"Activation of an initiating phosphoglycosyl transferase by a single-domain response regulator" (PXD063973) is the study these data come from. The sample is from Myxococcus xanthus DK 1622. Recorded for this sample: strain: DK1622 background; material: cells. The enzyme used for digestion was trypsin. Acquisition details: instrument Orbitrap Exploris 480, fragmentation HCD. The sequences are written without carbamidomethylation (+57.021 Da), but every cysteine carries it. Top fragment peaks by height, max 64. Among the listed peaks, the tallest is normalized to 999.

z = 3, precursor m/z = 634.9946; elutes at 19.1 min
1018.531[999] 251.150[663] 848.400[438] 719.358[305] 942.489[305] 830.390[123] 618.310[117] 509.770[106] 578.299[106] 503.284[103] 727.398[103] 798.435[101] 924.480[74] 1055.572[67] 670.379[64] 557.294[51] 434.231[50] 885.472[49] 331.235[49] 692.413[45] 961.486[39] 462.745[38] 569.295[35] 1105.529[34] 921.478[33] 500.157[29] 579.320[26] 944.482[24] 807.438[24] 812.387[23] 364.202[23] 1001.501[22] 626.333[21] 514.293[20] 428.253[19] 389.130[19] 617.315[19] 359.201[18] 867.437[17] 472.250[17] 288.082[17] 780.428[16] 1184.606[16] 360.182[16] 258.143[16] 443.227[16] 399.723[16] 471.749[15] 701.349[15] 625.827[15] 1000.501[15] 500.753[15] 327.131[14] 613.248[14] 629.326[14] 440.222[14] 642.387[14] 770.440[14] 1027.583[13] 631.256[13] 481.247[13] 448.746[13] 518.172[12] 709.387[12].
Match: KVAEEIGASGIETDGDIAK (confidence 99%)
Mods: none
Formula: C80H135N21O32
Calculated monoisotopic mass: 1901.9582 Da
Error: +2.0 ppm
Explained intensity: 51%
Backbone bonds with an ion: 12 of 18
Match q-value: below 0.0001
Protein: Aspartokinase (MXAN_3466, Q1D6R0)
Species: Myxococcus xanthus
Measured neutral mass: 1901.962 Da
Fragment assignments:
1018.531[999](none) 251.150[663](none) 848.400[438](y8) 719.358[305](y7) 942.489[305](b10) 830.390[123](y8-H2O) 618.310[117](y6) 509.770[106](none) 578.299[106](none) 503.284[103](y5) 727.398[103](b7) 798.435[101](b8) 924.480[74](b10-H2O) 1055.572[67](b11) 670.379[64](b6) 557.294[51](b5) 434.231[50](b9-H2O^2+) 885.472[49](b9) 331.235[49](y3) 692.413[45](none) 961.486[39](y9) 462.745[38](b10-H2O^2+) 569.295[35](none) 1105.529[34](y11) 921.478[33](none) 500.157[29](none) 579.320[26](none) 944.482[24](none) 807.438[24](none) 812.387[23](none) 364.202[23](b7^2+) 1001.501[22](none) 626.333[21](none) 514.293[20](none) 428.253[19](b4) 389.130[19](int(TDGD)) 617.315[19](none) 359.201[18](none) 867.437[17](none) 472.250[17](b10^2+ M+1) 288.082[17](int(DGD)) 780.428[16](b8-H2O) 1184.606[16](b12) 360.182[16](y7^2+) 258.143[16](int(SGI)) 443.227[16](none) 399.723[16](b8^2+) 471.749[15](b10^2+) 701.349[15](y7-H2O) 625.827[15](none) 1000.501[15](y10-H2O) 500.753[15](y10-H2O^2+) 327.131[14](none) 613.248[14](none) 629.326[14](parent-NH3^3+) 440.222[14](none) 642.387[14](a6) 770.440[14](a8) 1027.583[13](a11) 631.256[13](none) 481.247[13](y9^2+) 448.746[13](none) 518.172[12](none) 709.387[12](b7-H2O).
Probable second peptide in the scan: LHPNDLGYIAR/2 at m/z 634.84, with b2 251.150, y6 692.413, y7 807.438, y8 921.478, y9 1018.531